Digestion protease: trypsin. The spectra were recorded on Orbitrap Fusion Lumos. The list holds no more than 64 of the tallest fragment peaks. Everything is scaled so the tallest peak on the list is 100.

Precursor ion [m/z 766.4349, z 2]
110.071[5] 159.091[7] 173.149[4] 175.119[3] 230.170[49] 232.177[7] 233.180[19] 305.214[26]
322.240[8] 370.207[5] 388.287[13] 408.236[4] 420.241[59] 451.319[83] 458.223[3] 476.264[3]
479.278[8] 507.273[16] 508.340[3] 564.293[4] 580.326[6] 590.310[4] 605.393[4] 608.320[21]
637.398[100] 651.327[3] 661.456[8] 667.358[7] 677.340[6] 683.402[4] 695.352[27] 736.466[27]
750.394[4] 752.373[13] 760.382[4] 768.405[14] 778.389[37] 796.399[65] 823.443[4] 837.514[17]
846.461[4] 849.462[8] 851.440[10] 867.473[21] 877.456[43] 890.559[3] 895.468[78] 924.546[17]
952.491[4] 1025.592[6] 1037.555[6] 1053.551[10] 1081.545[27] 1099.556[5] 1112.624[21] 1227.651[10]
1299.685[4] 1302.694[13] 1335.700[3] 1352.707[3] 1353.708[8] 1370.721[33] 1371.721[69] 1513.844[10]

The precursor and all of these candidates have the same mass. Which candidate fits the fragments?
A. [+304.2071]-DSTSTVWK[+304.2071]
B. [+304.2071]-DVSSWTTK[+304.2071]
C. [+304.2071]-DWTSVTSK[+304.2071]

A
b and y ions matched in the spectrum: 14 for A, 5 for B and 4 for C.

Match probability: 99%
Peak assignments: 159.091 immonium W, 305.214 cleaved tag, 420.241 b1, 451.319 y1, 479.278 a2, 507.273 b2, 580.326 a3, 590.310 b3-H2O, 608.320 b3, 637.398 y2, 667.358 a4, 677.340 b4-H2O, 695.352 b4, 736.466 y3, 768.405 a5, 778.389 b5-H2O, 796.399 b5, 837.514 y4, 867.473 a6, 877.456 b6-H2O, 895.468 b6, 924.546 y5, 1025.592 y6, 1053.551 a7, 1081.545 b7, 1112.624 y7